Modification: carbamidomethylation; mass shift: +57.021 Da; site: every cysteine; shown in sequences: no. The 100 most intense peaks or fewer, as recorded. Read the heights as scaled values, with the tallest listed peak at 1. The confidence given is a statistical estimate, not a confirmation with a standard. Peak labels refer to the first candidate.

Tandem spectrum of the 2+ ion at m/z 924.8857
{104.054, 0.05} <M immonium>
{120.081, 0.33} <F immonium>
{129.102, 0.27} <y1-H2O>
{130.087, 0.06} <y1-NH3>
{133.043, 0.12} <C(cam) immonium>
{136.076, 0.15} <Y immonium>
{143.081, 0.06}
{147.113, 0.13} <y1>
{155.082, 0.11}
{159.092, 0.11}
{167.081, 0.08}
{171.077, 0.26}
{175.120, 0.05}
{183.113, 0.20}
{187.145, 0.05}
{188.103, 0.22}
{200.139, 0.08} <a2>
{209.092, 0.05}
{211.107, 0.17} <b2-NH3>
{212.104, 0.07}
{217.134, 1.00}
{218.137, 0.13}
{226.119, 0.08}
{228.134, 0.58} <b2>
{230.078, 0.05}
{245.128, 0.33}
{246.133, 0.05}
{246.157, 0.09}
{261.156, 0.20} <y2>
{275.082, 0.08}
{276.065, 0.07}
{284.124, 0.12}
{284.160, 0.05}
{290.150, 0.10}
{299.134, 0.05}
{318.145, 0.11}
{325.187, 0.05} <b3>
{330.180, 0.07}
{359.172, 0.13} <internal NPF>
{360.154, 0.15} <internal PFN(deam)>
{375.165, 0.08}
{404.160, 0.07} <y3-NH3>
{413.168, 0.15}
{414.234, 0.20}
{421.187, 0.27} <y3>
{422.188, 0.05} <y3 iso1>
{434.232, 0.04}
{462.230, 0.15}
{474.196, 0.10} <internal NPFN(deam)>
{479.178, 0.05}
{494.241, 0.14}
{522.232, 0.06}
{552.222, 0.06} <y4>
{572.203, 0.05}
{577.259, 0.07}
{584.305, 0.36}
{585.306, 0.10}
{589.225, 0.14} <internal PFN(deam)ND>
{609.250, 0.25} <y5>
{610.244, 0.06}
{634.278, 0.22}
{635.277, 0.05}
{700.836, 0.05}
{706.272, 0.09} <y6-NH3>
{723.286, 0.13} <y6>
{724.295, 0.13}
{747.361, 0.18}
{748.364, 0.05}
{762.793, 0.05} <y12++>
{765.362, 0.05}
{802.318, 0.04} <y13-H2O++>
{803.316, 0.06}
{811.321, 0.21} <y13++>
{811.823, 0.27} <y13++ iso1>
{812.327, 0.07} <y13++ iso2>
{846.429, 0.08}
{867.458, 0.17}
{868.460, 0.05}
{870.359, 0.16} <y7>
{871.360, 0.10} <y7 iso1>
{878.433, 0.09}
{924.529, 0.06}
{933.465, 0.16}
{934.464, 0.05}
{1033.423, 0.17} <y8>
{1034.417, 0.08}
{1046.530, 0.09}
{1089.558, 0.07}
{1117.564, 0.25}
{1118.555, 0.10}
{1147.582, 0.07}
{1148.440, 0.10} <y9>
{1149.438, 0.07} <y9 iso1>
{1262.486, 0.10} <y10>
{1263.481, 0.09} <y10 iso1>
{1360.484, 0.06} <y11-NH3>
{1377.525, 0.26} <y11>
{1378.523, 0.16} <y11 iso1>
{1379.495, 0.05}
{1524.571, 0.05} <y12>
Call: INPFN(deam)NDYFNGMCNK 95% / INPFNN(deam)DYFNGMCNK 5%
The doubt is over which residue is modified.
Precursor mass error: -2.1 ppm
Backbone bonds with an ion: 13 of 14
Protein: Complement component C9 (c9, A0A1S3LT49)
Species: Salmo salar
Neutral mass: 1847.757 Da

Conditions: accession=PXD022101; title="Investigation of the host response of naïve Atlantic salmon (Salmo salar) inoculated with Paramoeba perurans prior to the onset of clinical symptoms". This sample is of Salmo salar origin. Sample details: material: blood serum. Digestion of the proteins employed trypsin. The instrument in this experiment was Q Exactive; ions were fragmented by HCD.